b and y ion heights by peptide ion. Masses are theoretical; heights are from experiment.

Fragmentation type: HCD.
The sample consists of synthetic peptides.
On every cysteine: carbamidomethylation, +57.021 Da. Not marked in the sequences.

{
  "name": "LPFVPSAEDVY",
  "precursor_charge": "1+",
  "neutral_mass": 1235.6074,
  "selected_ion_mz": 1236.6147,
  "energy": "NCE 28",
  "productMz": [211.144, 358.213, 457.281, 554.334, 641.366, 712.403, 780.341, 841.445, 879.409, 956.472, 1026.478, 1055.541, 1123.531],
  "y": [4, 16, 19, 2, 3, 7, 100, 8, 13, 20, 1, 21, 8],
  "label": ["b2", "b3", "b4", "b5", "b6", "b7", "y7", "b8", "y8", "b9", "y9", "b10", "y10"]
}

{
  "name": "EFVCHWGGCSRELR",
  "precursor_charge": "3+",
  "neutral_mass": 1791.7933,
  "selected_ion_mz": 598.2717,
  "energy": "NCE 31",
  "productMz": [175.119, 277.118, 288.203, 376.187, 417.246, 439.219, 467.730, 560.769, 629.299, 673.276, 688.785, 709.314, 753.306, 758.848, 832.383, 934.452],
  "y": [10, 34, 24, 6, 1, 3, 43, 78, 72, 3, 1, 100, 3, 58, 6, 1],
  "label": ["y1", "b2", "y2", "b3", "y3", "y7(2+)", "y8(2+)", "y9(2+)", "y10(2+)", "b5", "b11(2+)", "y11(2+)", "b12(2+)", "y12(2+)", "y13(2+)", "y8"]
}

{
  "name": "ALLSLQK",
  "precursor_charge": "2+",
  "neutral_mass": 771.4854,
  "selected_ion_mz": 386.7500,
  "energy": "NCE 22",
  "productMz": [185.128, 275.171, 294.689, 298.213, 351.231, 388.255, 475.287, 588.372, 701.456],
  "y": [35, 3, 6, 3, 5, 4, 28, 100, 5],
  "label": ["b2", "y2", "y5(2+)", "b3", "y6(2+)", "y3", "y4", "y5", "y6"]
}

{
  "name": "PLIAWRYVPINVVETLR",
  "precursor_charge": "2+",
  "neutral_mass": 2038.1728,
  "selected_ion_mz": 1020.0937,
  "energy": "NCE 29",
  "productMz": [175.119, 211.144, 288.203, 324.228, 389.251, 395.265, 617.362, 662.382, 711.916, 737.446, 822.965, 858.483, 900.509, 971.567, 999.577, 1040.610, 1139.678, 1302.742, 1422.826, 1521.894, 1650.937, 1865.068],
  "y": [72, 39, 15, 18, 54, 22, 10, 24, 27, 23, 8, 9, 13, 13, 100, 92, 27, 39, 12, 9, 39, 19],
  "label": ["y1", "b2", "y2", "b3", "y3", "b4", "y5", "b11(2+)", "b12(2+)", "b6", "y13(2+)", "y14(2+)", "b7", "y16(2+)", "b8", "y9", "y10", "y11", "b12", "b13", "b14", "b16"]
}

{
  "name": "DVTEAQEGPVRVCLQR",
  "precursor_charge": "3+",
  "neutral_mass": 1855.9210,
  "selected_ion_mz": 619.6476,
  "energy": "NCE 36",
  "productMz": [175.119, 215.103, 316.150, 514.295, 542.806, 576.292, 607.327, 671.356, 675.361, 706.875, 771.396, 821.920],
  "y": [16, 22, 5, 7, 55, 5, 24, 36, 8, 90, 44, 100],
  "label": ["y1", "b2", "b3", "y8(2+)", "y9(2+)", "y4", "y10(2+)", "y11(2+)", "y5", "y12(2+)", "y13(2+)", "y14(2+)"]
}

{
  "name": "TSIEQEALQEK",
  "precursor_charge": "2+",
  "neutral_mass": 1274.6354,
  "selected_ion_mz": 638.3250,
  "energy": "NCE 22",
  "productMz": [147.113, 189.087, 276.155, 302.171, 404.214, 423.222, 431.214, 487.743, 517.298, 544.285, 559.272, 587.801, 588.335, 688.315, 717.378, 759.352, 845.436, 872.436, 974.479, 1000.495, 1087.563, 1129.537, 1174.595],
  "y": [16, 45, 31, 23, 45, 7, 39, 9, 31, 94, 14, 15, 49, 12, 51, 13, 72, 12, 100, 8, 35, 7, 3],
  "label": ["y1", "b2", "y2", "b3", "y3", "y7(2+)", "b4", "y8(2+)", "y4", "y9(2+)", "b5", "y10(2+)", "y5", "b6", "y6", "b7", "y7", "b8", "y8", "b9", "y9", "b10", "y10"]
}